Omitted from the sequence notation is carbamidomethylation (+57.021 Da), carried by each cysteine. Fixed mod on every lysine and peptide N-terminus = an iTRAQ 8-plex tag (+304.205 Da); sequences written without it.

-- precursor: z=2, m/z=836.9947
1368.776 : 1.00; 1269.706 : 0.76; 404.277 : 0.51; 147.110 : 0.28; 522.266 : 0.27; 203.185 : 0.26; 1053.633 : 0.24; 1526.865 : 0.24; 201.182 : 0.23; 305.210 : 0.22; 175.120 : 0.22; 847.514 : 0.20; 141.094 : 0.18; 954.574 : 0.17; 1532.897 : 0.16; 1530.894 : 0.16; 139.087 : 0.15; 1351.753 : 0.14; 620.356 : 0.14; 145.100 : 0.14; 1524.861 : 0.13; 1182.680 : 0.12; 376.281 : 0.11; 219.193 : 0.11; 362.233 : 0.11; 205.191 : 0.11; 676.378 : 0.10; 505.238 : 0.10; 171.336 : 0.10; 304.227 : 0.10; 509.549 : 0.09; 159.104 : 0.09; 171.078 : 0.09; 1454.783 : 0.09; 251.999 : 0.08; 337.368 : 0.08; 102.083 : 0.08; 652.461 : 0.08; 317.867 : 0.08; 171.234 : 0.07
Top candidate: VSEVKPSYR
Estimated confidence: near certain
Modified residues: only the fixed ones
Monoisotopic mass: 1671.9769 Da
Explained intensity: 38%
Cleavages seen: 6 of 8
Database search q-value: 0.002
Residues whose order the peaks leave open: P6-Y8
Peak labels: y1 = 175.120; tag ion = 305.210; a1 = 376.281; b1 = 404.277; y4-NH3 = 505.238; y4 = 522.266; b3 = 620.356; y5 = 954.574; y6 = 1053.633; y7 = 1182.680; y8 = 1269.706

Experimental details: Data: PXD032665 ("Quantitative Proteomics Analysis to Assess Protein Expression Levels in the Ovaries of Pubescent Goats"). The sample analysed here came from Capra hircus. Sample details: strain: Anhui white goat; material: ovary; itraq mix: prepubertal and pubertal ovaries. Enzyme used for proteolysis: trypsin. Mass spectrometer used: Q Exactive HF.